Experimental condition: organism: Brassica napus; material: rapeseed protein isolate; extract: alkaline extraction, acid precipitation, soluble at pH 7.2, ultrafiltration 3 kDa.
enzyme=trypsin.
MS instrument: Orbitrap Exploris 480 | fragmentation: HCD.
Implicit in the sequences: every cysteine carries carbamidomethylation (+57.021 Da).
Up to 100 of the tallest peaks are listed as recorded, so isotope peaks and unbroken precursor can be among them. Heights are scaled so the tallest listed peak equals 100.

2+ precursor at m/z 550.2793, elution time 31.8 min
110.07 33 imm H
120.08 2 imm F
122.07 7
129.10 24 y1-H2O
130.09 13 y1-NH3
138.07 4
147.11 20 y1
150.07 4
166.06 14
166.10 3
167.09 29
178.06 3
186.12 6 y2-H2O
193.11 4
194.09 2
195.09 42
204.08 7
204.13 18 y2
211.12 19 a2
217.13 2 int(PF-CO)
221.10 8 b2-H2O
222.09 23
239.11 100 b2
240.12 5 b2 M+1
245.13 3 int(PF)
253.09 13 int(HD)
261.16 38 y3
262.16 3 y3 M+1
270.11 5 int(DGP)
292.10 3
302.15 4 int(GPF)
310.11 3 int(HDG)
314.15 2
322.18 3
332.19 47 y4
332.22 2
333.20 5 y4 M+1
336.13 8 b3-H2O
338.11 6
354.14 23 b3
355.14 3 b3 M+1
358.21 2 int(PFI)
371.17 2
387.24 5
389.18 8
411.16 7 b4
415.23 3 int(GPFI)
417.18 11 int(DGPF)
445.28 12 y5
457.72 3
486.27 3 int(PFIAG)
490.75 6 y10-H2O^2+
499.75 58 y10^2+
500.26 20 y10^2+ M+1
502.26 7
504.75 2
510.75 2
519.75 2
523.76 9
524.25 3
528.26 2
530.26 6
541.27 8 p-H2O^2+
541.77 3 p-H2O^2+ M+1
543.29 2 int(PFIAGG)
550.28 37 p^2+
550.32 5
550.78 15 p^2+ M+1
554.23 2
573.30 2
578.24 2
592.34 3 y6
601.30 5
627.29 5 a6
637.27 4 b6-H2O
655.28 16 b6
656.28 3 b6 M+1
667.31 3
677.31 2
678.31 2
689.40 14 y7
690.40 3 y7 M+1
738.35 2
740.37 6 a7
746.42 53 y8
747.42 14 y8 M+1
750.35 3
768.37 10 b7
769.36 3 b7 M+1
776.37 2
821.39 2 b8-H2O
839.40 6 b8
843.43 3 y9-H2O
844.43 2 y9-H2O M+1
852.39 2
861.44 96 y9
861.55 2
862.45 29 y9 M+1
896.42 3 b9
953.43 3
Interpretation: THDGPFIAGGK
Certainty: 99%
Modified residues: none | Molecular formula: C49H74N14O15 | Calculated mass: 1098.5458 Da | Precursor mass error: -1.6 ppm | Bonds covered: 10 of 10 | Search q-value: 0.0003 | Precursor neutral mass: 1098.544 Da | Residues whose order the peaks leave open: none